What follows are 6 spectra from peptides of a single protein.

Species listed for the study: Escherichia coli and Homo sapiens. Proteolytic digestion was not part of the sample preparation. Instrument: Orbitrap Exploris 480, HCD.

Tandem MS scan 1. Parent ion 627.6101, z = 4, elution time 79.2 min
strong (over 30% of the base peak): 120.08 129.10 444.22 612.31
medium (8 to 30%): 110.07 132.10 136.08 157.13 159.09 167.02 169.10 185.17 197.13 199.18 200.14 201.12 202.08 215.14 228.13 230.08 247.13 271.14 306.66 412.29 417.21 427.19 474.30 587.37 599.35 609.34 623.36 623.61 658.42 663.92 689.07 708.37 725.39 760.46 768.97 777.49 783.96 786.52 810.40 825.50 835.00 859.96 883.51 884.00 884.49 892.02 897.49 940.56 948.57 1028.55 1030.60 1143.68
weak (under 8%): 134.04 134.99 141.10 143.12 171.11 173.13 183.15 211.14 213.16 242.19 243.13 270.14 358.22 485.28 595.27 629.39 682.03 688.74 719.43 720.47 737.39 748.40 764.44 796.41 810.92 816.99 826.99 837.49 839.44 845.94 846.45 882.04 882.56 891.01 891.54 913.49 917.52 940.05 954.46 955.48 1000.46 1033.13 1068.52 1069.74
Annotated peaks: 134.04 = y1, 247.13 = y2, 474.30 = y4, 587.37 = y5, 658.42 = y6, 786.52 = y7, 663.92 = y12++, 720.47 = y13++, 777.49 = y14++, 835.00 = y15++, 892.02 = y16++, 948.57 = y17++, 688.74 = y19+++, 444.22 = b4, 271.14 = b5++, 612.31 = b6, 306.66 = b6++, 725.39 = b7, 839.44 = b8, 954.46 = b9, 1068.52 = b10, 882.56 = y8-NH3, 768.97 = y14-NH3++, 883.51 = y16-NH3++, 940.05 = y17-NH3++, 427.19 = b4-NH3, 708.37 = b7-NH3, 796.41 = b15-NH3++, 623.36 = prec-NH3++++, 412.29 = int KGLL, 623.61 = prec-NH3++++ isotope, 689.07 = y19+++ isotope, 940.56 = y17-NH3++ isotope
Possible peptides: {"KNSNPALNDNLEKGLLKALKVLD": 0.99}

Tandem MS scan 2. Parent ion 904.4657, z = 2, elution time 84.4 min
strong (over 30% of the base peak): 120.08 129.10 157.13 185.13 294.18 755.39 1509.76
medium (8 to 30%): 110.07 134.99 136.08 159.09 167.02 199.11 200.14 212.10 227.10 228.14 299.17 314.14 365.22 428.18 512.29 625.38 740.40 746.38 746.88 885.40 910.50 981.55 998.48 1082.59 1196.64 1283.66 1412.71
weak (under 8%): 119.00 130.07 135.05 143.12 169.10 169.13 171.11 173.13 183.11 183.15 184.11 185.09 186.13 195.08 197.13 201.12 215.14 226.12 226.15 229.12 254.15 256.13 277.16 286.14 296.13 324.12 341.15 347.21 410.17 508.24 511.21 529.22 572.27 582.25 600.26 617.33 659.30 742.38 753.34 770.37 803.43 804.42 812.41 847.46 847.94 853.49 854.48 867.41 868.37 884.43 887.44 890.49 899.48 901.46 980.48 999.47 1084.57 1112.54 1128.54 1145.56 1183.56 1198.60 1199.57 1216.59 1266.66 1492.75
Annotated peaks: 294.18 = y2, 365.22 = y3, 512.29 = y4, 625.38 = y5, 740.40 = y6, 853.49 = y7, 910.50 = y8, 981.55 = y9, 1082.59 = y10, 1196.64 = y11, 1283.66 = y12, 1412.71 = y13, 1509.76 = y14, 755.39 = y14++, 812.41 = y15++, 185.13 = b2, 299.17 = b3, 1183.56 = b12, 277.16 = y2-NH3, 347.21 = y3-H2O, 746.38 = y14-H2O++, 746.88 = y14-NH3++, 508.24 = b5-NH3, 157.13 = a2, 143.12 = int GL-CO, 171.11 = int GL, 184.11 = int NP-CO, 199.11 = int PE-CO, 200.14 = int AK, 201.12 = int LD-CO, 212.10 = int NP, 227.10 = int PE, 228.14 = int LN, 229.12 = int LD, 286.14 = int GLD, 296.13 = int PES-H2O, 314.14 = int PES, 341.15 = int NPE, 428.18 = int NPES, 529.22 = int PESNT, 120.08 = imm(F)
Possible peptides: {"ALNPESNTAGLDIFAKF": 0.99}

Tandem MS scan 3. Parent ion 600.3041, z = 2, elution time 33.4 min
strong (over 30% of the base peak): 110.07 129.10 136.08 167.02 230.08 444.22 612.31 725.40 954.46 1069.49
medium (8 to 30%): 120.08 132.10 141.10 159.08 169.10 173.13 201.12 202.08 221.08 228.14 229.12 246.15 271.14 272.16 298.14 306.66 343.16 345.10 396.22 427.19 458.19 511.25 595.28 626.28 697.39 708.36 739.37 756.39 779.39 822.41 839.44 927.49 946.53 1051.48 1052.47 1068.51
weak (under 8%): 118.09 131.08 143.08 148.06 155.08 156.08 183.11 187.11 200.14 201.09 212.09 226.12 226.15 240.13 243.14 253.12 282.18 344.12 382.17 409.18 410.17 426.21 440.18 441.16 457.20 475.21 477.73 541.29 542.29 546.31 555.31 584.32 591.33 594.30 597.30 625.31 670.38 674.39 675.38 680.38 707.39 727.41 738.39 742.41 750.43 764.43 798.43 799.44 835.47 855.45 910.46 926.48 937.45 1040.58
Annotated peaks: 132.10 = y1, 246.15 = y2, 475.21 = y4, 756.39 = y7, 243.14 = b2, 444.22 = b4, 271.14 = b5++, 612.31 = b6, 306.66 = b6++, 725.40 = b7, 839.44 = b8, 954.46 = b9, 1068.51 = b10, 228.14 = y2-H2O, 229.12 = y2-NH3, 343.16 = y3-H2O, 457.20 = y4-H2O, 458.19 = y4-NH3, 739.37 = y7-NH3, 226.12 = b2-NH3, 426.21 = b4-H2O, 427.19 = b4-NH3, 594.30 = b6-H2O, 595.28 = b6-NH3, 707.39 = b7-H2O, 708.36 = b7-NH3, 822.41 = b8-NH3, 1051.48 = b10-NH3, 584.32 = a6, 697.39 = a7, 282.18 = int PAL, 396.22 = int NPAL, 511.25 = int PALND
Possible peptides: {"KNSNPALNDNL": 0.99}

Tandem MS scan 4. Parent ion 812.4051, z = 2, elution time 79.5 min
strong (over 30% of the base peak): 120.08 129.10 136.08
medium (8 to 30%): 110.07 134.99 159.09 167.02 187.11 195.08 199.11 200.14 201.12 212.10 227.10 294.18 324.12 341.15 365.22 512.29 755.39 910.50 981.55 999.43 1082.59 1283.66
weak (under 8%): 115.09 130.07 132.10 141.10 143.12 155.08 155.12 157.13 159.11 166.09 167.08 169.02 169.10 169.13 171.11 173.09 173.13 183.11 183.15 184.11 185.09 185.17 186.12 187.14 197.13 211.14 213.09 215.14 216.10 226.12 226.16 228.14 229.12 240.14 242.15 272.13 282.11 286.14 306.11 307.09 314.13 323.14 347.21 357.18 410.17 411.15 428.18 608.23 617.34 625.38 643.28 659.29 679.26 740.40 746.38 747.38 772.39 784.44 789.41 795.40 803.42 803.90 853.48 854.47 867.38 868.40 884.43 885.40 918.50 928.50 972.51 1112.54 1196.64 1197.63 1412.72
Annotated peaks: 166.09 = y1, 294.18 = y2, 365.22 = y3, 512.29 = y4, 625.38 = y5, 740.40 = y6, 853.48 = y7, 910.50 = y8, 981.55 = y9, 1082.59 = y10, 1196.64 = y11, 1283.66 = y12, 1412.72 = y13, 755.39 = y14++, 212.10 = b2, 341.15 = b3, 428.18 = b4, 643.28 = b6, 999.43 = b10, 1112.54 = b11, 347.21 = y3-H2O, 746.38 = y14-H2O++, 195.08 = b2-NH3, 323.14 = b3-H2O, 324.12 = b3-NH3, 410.17 = b4-H2O, 411.15 = b4-NH3, 867.38 = b9-NH3, 184.11 = a2, 803.90 = prec-NH3++, 242.15 = int AGL, 286.14 = int GLD, 314.13 = int PES, 357.18 = int AGLD, 120.08 = imm(F)
Possible peptides: {"NPESNTAGLDIFAKF": 0.99}

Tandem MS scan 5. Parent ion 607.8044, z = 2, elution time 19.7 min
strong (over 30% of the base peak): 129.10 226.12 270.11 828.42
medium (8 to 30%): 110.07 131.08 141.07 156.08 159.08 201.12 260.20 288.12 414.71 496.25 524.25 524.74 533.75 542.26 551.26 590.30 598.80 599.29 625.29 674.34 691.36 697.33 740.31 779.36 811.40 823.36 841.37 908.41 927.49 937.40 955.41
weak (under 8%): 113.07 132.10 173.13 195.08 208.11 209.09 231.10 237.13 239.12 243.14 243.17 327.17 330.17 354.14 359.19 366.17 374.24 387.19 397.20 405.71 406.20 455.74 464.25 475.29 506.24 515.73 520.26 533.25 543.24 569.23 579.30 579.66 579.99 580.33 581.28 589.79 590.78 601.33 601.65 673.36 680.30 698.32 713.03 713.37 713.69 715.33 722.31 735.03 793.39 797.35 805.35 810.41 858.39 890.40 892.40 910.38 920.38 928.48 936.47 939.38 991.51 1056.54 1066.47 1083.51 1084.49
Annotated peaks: 132.10 = y1, 260.20 = y2, 374.24 = y3, 475.29 = y4, 691.36 = y6, 828.42 = y7, 414.71 = y7++, 927.49 = y8, 464.25 = y8++, 1056.54 = y9, 159.08 = b2, 288.12 = b3, 387.19 = b4, 524.25 = b5, 625.29 = b6, 740.31 = b7, 841.37 = b8, 955.41 = b9, 1083.51 = b10, 542.26 = b10++, 243.17 = y2-NH3, 673.36 = y6-H2O, 674.34 = y6-NH3, 810.41 = y7-H2O, 811.40 = y7-NH3, 405.71 = y7-H2O++, 406.20 = y7-NH3++, 455.74 = y8-NH3++, 520.26 = y9-NH3++, 141.07 = b2-H2O, 270.11 = b3-H2O, 506.24 = b5-H2O, 722.31 = b7-H2O, 823.36 = b8-H2O, 937.40 = b9-H2O, 533.25 = b10-H2O++, 533.75 = b10-NH3++, 131.08 = a2, 359.19 = a4, 496.25 = a5, 598.80 = prec-H2O++, 599.29 = prec-NH3++, 231.10 = int TE, 237.13 = int VH, 239.12 = int HT, 330.17 = int TEV, 354.14 = int HTD, 366.17 = int EVH, 110.07 = imm(H)
Possible peptides: {"GTEVHTDTNKI": 0.99}

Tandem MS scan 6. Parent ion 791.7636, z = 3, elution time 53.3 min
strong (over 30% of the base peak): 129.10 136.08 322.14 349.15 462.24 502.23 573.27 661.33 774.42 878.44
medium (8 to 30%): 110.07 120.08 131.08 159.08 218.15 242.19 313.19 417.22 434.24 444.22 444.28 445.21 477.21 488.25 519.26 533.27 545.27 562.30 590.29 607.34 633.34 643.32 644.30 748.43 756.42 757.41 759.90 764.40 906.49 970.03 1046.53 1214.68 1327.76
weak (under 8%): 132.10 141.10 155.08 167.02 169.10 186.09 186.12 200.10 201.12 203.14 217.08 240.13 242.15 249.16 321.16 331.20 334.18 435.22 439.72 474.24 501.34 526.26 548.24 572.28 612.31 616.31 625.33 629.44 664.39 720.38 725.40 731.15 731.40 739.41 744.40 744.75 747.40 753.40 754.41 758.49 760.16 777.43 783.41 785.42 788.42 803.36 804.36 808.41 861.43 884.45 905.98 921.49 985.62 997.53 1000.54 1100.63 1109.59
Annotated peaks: 218.15 = y2, 501.34 = y5, 629.44 = y6, 1100.63 = y10, 1214.68 = y11, 1327.76 = y12, 664.39 = y12++, 748.43 = y14++, 905.98 = y17++, 970.03 = y18++, 159.08 = b2, 322.14 = b3, 435.22 = b4, 764.40 = b7, 878.44 = b8, 439.72 = b8++, 488.25 = b9++, 1046.53 = b10, 808.41 = b15++, 201.12 = y2-NH3, 417.22 = b4-H2O, 131.08 = a2, 444.22 = int KNSN, 136.08 = imm(Y), 906.49 = y17++ isotope
Possible peptides: {"SAYIKNSNPALNDNLEKGLLKA": 0.99}

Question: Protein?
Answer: Chloride intracellular channel protein 1 (CLIC1, O00299, Homo sapiens).

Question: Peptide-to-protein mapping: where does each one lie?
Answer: GTEVHTDTNKI (70-80), ALNPESNTAGLDIFAKF (98-114), NPESNTAGLDIFAKF (100-114), SAYIKNSNPALNDNLEKGLLKA (115-136), KNSNPALNDNL (119-129), KNSNPALNDNLEKGLLKALKVLD (119-141).

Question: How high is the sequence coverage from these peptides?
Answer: Sequence coverage is 23% (55 of 241 residues).